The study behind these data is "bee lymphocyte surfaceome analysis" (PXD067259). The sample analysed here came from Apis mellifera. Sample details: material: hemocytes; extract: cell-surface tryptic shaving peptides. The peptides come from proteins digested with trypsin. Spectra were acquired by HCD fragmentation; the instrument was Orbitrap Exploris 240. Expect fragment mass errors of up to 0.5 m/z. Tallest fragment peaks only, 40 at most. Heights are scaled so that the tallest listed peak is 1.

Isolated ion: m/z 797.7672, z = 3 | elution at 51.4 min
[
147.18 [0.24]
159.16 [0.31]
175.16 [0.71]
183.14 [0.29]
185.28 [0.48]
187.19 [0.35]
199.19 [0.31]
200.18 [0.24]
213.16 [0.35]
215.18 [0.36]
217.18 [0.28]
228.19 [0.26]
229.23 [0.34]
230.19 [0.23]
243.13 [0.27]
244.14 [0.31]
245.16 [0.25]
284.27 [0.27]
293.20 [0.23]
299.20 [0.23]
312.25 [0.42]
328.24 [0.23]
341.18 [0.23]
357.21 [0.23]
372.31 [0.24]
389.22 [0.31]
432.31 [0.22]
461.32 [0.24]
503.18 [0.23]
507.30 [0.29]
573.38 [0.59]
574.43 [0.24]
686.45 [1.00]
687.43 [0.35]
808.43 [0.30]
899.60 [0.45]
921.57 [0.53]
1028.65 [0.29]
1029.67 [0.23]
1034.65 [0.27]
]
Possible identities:
#1 VIDQHSQLIDTLENVLAIVDR (confidence 99%)
Modified residues: none; Chemical formula: C104H175N29O35; Share of listed intensity explained: 52%; Neutral mass: 2390.280 Da; Order taken from the database: V1-I2, Q4-Q7, D10-L12, N14-V15, A17-I18, V19-D20
Assignments: y1 (175.16), a2 (185.28), b2 (213.16), b3 (328.24), y3-NH3 (372.31), y3 (389.22), b8^2 (461.32), y5 (573.38), y5 isotope (574.43), y6 (686.45), y6 isotope (687.43), b7 (808.43), y8 (899.60), b8 (921.57), y9 (1028.65), y9 isotope (1029.67), b9 (1034.65)